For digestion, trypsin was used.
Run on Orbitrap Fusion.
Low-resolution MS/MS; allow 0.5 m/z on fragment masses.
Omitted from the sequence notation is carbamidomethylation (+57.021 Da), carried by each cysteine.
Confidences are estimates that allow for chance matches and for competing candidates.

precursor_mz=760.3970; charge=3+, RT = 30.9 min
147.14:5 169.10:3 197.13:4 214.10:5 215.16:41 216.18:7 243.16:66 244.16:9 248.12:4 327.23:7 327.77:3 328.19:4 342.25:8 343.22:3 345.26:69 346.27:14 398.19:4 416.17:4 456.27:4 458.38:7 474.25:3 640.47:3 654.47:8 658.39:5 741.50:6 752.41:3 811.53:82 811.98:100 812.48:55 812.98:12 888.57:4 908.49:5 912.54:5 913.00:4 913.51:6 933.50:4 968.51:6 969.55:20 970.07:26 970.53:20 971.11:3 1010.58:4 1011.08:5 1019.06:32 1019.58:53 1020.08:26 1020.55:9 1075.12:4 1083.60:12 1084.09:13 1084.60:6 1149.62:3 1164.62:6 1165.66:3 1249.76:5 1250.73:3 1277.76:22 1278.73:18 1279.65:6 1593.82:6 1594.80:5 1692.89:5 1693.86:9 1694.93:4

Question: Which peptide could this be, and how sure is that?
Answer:
- IEVNSDPRPGYYFSPVIPTK: very high

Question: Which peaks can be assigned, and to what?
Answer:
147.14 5 y1
169.10 3 ?
197.13 4 ?
214.10 5 ?
215.16 41 a2
216.18 7 ?
243.16 66 b2
244.16 9 ?
248.12 4 y2
327.23 7 y3-H2O
327.77 3 y6 2+
328.19 4 ?
342.25 8 b3
343.22 3 ?
345.26 69 y3
346.27 14 ?
398.19 4 ?
416.17 4 ?
456.27 4 b4
458.38 7 y4
474.25 3 ?
640.47 3 ?
654.47 8 y6
658.39 5 b6
741.50 6 y7
752.41 3 ?
811.53 82 y14 2+
811.98 100 ?
812.48 55 ?
812.98 12 ?
888.57 4 y8
908.49 5 ?
912.54 5 y16 2+
913.00 4 ?
913.51 6 ?
933.50 4 ?
968.51 6 ?
969.55 20 y17 2+
970.07 26 ?
970.53 20 ?
971.11 3 ?
1010.58 4 ?
1011.08 5 ?
1019.06 32 y18 2+
1019.58 53 ?
1020.08 26 ?
1020.55 9 ?
1075.12 4 ?
1083.60 12 y19 2+
1084.09 13 ?
1084.60 6 ?
1149.62 3 ?
1164.62 6 ?
1165.66 3 ?
1249.76 5 ?
1250.73 3 ?
1277.76 22 ?
1278.73 18 ?
1279.65 6 ?
1593.82 6 ?
1594.80 5 ?
1692.89 5 ?
1693.86 9 ?
1694.93 4 ?

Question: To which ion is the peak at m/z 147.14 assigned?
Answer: The identity of the m/z 147.14 peak is y1: the last residue (K), charge 1+.

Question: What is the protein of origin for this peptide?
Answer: Uncharacterized protein (Nmar_1651, A9A1N2), residues 109 to 128.

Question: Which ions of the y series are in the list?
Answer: y1, y2, y3, y4, y6, y7, y8, y14, y16, y17, y18 and y19.